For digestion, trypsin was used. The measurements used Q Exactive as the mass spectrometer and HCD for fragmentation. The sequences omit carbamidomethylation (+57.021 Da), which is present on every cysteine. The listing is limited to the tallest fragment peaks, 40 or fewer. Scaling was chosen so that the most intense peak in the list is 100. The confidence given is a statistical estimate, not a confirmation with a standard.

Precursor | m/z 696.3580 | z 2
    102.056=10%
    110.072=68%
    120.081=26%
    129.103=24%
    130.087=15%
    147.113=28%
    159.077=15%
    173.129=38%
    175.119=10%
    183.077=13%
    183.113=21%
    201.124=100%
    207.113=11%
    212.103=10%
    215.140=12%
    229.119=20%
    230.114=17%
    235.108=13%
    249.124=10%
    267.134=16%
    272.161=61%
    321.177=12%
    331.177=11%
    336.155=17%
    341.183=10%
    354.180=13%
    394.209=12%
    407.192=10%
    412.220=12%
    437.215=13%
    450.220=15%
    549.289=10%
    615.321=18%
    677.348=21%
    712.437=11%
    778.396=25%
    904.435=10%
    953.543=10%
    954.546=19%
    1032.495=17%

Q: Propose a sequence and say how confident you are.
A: EVTGGGLTGAVESSK
Confidence: 99%
Other contenders: none in contention

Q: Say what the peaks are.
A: 201.124 = a2; 272.161 = internal-GLT; 147.113 = y1; 778.396 = y8; 129.103 = y1-H2O; 677.348 = y7; 229.119 = b2; 230.114 = internal-TGA; 450.220 = y4; 130.087 = y1-NH3; 321.177 = y3; 212.103 = internal-TGA-H2O; 102.056 = a1; 549.289 = y5

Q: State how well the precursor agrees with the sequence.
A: Referenced to the computed m/z of 696.3543, the error is +5.4 ppm.